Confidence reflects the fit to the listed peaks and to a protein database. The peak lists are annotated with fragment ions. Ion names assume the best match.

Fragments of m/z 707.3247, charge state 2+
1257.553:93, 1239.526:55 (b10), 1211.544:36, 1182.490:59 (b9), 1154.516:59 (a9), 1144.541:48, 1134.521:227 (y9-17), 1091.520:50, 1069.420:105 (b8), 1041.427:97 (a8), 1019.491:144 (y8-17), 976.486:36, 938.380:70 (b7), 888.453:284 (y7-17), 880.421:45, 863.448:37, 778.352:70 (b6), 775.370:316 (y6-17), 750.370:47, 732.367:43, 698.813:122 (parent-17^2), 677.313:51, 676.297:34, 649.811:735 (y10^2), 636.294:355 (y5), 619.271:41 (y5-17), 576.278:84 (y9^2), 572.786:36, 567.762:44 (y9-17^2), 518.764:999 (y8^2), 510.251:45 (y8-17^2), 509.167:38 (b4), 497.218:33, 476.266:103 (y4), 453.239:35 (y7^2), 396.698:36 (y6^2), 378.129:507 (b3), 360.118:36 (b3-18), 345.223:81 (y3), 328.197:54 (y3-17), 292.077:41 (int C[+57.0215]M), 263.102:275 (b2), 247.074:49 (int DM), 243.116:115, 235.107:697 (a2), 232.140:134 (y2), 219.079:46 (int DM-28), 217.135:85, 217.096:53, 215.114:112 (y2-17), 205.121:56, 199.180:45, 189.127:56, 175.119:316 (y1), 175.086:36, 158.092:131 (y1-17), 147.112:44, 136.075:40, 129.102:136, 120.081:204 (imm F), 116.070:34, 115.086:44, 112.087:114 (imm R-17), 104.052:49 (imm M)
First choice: DFDMLRC[+57.0215]MLGR - near certain, 99%
Calculated monoisotopic mass: 1412.6363 Da; Intensity explained: 84%; Cleavages seen: 10 of 10; Precursor neutral mass: 1412.635 Da; Order taken from the database: none

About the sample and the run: Recorded for this sample: run type: standard. Acquired with HCD fragmentation. No biological sample was used; the peptides were synthesised.